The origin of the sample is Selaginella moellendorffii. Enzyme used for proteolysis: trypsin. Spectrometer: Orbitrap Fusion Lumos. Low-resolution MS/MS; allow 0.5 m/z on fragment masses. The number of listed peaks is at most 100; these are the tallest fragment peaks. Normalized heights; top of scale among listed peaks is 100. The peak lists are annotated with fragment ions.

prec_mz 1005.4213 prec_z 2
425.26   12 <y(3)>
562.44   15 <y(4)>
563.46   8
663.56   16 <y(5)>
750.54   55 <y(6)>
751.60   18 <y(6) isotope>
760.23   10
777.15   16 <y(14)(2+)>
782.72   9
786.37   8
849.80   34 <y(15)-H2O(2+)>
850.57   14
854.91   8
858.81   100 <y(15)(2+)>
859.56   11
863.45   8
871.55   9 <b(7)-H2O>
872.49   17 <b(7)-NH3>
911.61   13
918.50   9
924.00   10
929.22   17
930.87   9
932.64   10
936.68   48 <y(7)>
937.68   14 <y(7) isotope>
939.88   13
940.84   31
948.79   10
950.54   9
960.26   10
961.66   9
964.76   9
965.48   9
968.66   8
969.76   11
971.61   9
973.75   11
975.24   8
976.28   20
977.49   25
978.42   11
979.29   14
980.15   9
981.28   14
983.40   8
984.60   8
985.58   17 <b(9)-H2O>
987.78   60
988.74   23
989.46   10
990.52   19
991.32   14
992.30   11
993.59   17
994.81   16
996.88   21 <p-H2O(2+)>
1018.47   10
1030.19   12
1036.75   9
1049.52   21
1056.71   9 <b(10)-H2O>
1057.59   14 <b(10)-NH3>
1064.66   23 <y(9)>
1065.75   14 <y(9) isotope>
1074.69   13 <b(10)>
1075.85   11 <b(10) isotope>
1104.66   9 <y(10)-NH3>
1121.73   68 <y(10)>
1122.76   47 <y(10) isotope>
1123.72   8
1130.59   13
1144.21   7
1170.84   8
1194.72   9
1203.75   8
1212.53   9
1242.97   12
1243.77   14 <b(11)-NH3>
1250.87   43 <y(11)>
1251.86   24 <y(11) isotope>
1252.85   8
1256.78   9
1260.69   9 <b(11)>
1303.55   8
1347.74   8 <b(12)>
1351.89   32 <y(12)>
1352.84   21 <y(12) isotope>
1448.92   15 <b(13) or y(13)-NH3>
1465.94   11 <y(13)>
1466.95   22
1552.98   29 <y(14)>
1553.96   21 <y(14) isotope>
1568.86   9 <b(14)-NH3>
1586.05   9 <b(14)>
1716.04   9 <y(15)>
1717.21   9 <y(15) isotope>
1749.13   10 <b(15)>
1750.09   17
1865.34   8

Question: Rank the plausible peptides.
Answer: MYYSNTEGGAWSTHYDK 99%